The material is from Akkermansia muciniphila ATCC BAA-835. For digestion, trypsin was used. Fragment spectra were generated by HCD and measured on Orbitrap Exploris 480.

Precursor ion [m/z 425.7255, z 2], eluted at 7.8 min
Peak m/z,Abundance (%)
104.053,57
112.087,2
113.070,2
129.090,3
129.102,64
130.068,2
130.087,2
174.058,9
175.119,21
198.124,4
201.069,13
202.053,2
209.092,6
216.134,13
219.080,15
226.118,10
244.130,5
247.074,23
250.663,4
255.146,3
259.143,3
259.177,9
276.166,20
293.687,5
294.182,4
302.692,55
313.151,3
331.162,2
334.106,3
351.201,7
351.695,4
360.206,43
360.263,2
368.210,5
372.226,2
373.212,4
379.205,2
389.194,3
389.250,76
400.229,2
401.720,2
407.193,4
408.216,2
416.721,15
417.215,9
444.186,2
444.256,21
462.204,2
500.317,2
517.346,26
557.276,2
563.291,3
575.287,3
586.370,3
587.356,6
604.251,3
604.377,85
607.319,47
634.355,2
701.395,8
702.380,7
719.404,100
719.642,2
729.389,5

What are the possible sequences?
MDSKITR [99%]

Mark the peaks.
175.119 y1, 276.166 y2, 389.250 y3, 517.346 y4, 259.177 y4++, 604.377 y5, 302.692 y5++, 719.404 y6, 360.206 y6++, 247.074 b2, 334.106 b3, 462.204 b4, 575.287 b5, 259.143 y2-NH3, 372.226 y3-NH3, 500.317 y4-NH3, 250.663 y4-NH3++, 586.370 y5-H2O, 587.356 y5-NH3, 293.687 y5-H2O++, 294.182 y5-NH3++, 701.395 y6-H2O, 702.380 y6-NH3, 351.201 y6-H2O++, 351.695 y6-NH3++, 444.186 b4-H2O, 557.276 b5-H2O, 219.080 a2, 416.721 precursor-H2O++, 417.215 precursor-NH3++, 198.124 internal SK-H2O, 216.134 internal SK, 313.151 internal DSK-H2O, 331.162 internal DSK, 104.053 imm(M), 112.087 imm(R-NH3)

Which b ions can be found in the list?
b2, b3, b4 and b5.

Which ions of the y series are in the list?
y1, y2, y3, y4, y5 and y6.